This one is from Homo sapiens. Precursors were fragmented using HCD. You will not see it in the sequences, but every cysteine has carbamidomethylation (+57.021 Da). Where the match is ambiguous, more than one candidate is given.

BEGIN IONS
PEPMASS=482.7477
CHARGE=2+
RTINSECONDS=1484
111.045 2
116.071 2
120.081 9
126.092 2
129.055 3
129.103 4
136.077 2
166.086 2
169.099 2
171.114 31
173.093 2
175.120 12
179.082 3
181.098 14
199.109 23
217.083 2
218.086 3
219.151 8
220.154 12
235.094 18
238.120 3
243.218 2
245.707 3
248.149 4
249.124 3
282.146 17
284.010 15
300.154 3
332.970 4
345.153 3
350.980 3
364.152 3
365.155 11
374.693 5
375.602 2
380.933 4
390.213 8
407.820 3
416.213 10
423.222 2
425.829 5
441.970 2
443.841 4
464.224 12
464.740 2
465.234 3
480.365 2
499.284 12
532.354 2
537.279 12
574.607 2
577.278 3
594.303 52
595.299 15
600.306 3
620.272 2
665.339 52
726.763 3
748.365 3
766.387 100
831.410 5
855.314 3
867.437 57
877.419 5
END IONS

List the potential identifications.
1. PTTAGFSQR, 99%

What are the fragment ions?
175.120 = y1 +R | 390.213 = y3 +SQ | 537.279 = y4 +F | 594.303 = y5 +G | 665.339 = y6 +A | 766.387 = y7 +T | 867.437 = y8 +T | 199.109 = b2 +PT | 300.154 = b3 +T | 577.278 = y5-NH3 | 374.693 = y7-H2O^2+ | 181.098 = b2-H2O | 282.146 = b3-H2O | 171.114 = a2 | 173.093 = internal-TA | 120.081 = Imm-F

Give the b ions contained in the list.
b2 and b3.